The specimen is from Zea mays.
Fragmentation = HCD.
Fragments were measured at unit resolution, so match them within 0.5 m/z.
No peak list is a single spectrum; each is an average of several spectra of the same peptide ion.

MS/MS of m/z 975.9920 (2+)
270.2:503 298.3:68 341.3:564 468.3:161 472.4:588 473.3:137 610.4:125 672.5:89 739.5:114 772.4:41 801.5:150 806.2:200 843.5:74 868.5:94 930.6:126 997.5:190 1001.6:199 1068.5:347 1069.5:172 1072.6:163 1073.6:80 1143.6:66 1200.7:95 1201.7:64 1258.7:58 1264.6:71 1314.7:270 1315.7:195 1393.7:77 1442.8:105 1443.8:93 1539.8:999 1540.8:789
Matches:
* AVVAAPGAGGGAAAEEEAPVEK (0.99)
Elemental formula: C83H135N23O31; Explained intensity: 77%; Bonds covered: 13 of 21
Peak identities: 270.2 b3, 341.3 b4, 472.4 y4, 473.3 y4 isotope, 672.5 y6, 801.5 y7, 806.2 y18++, 930.6 y8, 1001.6 y9, 1072.6 y10, 1073.6 y10 isotope, 1143.6 y11, 1200.7 y12, 1201.7 y12 isotope, 1314.7 y14, 1315.7 y14 isotope, 1442.8 y16, 1443.8 y16 isotope, 1539.8 y17, 1540.8 y17 isotope